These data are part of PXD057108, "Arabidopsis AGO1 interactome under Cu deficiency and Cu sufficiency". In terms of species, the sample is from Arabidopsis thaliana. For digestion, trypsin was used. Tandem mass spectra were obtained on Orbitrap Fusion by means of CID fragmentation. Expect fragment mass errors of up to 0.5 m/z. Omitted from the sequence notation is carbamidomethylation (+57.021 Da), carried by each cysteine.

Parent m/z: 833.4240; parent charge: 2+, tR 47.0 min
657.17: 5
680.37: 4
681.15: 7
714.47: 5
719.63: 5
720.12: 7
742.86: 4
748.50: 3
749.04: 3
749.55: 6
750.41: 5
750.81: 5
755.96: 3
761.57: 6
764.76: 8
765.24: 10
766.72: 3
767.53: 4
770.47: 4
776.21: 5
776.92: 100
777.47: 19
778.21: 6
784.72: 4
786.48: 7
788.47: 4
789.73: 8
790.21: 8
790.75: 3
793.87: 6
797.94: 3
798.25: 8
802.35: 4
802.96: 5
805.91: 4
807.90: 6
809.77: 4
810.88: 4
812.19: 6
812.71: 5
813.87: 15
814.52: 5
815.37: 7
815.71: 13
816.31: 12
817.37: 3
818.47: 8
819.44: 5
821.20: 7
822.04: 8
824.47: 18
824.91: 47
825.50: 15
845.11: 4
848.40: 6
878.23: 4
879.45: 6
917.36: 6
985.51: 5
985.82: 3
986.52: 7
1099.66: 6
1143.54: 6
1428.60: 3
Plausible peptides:
  HTDTLLHVMEGVSAR, probable
Mods: none
Molecular formula: C70H116N22O23S
Monoisotopic mass: 1664.8304 Da
Precursor neutral mass: 1664.833 Da
Order taken from the database: T2-L6, M9-R15
Annotated peaks:
- 848.40: y8
- 985.51: y9
- 765.24: y14^2
- 818.47: b7
- 917.36: b8
- 824.91: precursor-18^2
- 819.44: b7+i